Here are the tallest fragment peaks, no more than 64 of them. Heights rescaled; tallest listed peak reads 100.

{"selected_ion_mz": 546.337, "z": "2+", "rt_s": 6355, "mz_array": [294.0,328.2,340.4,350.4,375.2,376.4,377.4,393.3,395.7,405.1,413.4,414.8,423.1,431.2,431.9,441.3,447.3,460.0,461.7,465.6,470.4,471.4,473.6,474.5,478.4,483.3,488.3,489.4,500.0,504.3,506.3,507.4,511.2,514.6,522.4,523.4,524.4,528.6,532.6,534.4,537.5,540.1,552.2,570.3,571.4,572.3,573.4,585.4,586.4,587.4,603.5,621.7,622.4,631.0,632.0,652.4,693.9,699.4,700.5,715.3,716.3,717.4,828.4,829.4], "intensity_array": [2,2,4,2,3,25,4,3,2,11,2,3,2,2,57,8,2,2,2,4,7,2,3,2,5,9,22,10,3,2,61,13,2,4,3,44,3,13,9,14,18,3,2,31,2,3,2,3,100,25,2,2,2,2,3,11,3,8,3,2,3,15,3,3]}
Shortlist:
1. GSTFLPLK(+229.16), probability 0.95
Share of listed intensity explained: 46%
Source protein: Platelet-derived growth factor receptor beta (Pdgfrb, P05622)
Residues: 860-867
Precursor neutral mass: 1090.659 Da
Order taken from the database: G1-F4
Peaks accounted for:
375.2,b4-H2O
376.4,y1
377.4,y1 isotope
393.3,b4
488.3,b5-H2O
489.4,y2
506.3,b5
507.4,b5 isotope
537.5,p-H2O 2+
585.4,b6-H2O
586.4,y3
587.4,y3 isotope

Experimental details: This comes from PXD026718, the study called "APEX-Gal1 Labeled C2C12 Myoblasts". Species: Mus musculus. Digestion enzyme: trypsin. MS instrument: Orbitrap Fusion | fragmentation: CID. Fragments were measured at unit resolution, so match them within 0.5 m/z.